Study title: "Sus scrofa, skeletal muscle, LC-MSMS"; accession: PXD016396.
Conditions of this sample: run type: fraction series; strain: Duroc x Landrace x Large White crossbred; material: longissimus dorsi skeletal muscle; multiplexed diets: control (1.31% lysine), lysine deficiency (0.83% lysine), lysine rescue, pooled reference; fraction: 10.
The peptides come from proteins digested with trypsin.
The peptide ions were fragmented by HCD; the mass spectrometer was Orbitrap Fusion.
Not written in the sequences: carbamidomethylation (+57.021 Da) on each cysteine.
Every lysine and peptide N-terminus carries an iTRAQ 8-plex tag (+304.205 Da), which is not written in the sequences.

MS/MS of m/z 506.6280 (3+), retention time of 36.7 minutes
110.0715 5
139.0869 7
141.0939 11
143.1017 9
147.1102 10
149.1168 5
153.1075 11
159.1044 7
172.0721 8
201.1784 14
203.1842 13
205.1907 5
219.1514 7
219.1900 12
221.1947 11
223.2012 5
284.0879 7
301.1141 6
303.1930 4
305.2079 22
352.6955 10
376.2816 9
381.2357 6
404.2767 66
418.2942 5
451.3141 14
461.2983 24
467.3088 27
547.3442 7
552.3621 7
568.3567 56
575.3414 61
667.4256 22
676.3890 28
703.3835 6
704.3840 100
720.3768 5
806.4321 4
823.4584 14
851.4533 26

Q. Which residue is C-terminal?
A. K, that is, lysine.

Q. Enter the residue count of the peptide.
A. It contains 8 residues.

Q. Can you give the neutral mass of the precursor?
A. The m/z less the proton mass (1.00728), all multiplied by 3, is 1516.862 Da.

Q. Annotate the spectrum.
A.
451.31 → y1
552.36 → y2
404.28 → b1
461.30 → b2
575.34 → b3
704.38 → b4
376.28 → a1
547.34 → a3
676.39 → a4
172.07 → internal GN
301.11 → internal GNE
305.21 → whole tag

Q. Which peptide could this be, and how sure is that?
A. VGNEYVTK (high)

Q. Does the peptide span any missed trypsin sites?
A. The peptide contains none.

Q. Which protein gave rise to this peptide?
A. Myosin-2 (MYH2, Q9TV63), residues 409 to 416; number of other genes with the same peptide: 33.

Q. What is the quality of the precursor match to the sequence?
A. The mass error is -5.9 ppm, as the calculated m/z is 506.6310.

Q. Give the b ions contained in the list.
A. b1, b2, b3 and b4.